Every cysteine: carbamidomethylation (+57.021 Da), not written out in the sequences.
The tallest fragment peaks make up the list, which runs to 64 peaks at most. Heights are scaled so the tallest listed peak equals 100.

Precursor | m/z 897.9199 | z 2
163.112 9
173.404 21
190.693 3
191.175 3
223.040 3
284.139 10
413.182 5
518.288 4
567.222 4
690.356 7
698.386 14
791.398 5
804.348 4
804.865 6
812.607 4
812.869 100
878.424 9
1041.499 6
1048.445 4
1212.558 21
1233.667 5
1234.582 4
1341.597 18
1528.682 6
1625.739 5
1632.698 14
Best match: GIPWEGNYSSWLEQ[Deamidated]K
Confidence: 0.95
Modifications: deamidation on Q14 | Chemical formula: C83H115N19O26 | Mass error: -0.5 ppm | Matched intensity: 62% | Backbone bonds with an ion: 7 of 14 | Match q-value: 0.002 | Protein's organism: Ferrimicrobium acidiphilum | Observed mass: 1793.825 Da | Residues the ladder does not order: G1-I2, P3-W4, G6-N7, S10-W11, L12-K15
What each peak is: 812.869: y13++, 1212.558: y10, 1341.597: y11, 284.139: internal PW, 878.424: y7, 1041.499: y8, 413.182: internal PWE, 791.398: y6, 804.348: y13-NH3++, 518.288: y4

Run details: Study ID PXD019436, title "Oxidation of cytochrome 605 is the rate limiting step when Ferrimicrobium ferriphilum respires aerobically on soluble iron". The origin of the sample is Ferrimicrobium acidiphilum DSM 19497. Sample details: strain: DSM 19497; material: cells. The proteins underwent trypsin digestion. Fragmentation: HCD; instrument: Orbitrap Fusion.